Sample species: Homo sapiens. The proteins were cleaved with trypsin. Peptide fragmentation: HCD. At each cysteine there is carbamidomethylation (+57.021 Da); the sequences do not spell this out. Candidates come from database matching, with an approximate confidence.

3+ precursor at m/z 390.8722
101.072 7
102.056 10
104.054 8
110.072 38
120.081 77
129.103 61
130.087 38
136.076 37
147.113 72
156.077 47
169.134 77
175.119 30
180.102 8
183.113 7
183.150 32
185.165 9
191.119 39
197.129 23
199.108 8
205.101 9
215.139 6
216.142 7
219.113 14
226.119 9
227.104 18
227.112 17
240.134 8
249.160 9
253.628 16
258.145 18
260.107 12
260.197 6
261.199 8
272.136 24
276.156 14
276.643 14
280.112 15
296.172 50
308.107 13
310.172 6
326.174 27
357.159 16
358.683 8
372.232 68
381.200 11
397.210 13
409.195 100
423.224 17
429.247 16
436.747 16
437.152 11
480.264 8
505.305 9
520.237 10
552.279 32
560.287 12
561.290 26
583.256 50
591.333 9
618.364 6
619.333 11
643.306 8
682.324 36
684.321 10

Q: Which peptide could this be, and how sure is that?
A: RDHPLPEVAH [99%]

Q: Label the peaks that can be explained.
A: imm E at 102.056 | imm H at 110.072 | y(1) at 156.077 | b(3)²⁺ at 205.101 | y(4)-H2O²⁺ at 219.113 | y(2) at 227.112 | b(4)²⁺ at 253.628 | b(2) at 272.136 | y(5)²⁺ at 276.643 | b(5)²⁺ at 310.172 | int. PEV at 326.174 | a(3) at 381.200 | int. PEVA at 397.210 | b(3) at 409.195 | y(5) at 552.279 | a(5) at 591.333 | b(5) at 619.333

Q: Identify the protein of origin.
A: Cytochrome c oxidase subunit 4 isoform 1, mitochondrial (COX4I1, P13073), residues 42 to 51.

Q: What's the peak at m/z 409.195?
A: m/z 409.195 is due to b(3), that is, the first 3 residues (RDH), charge 1+.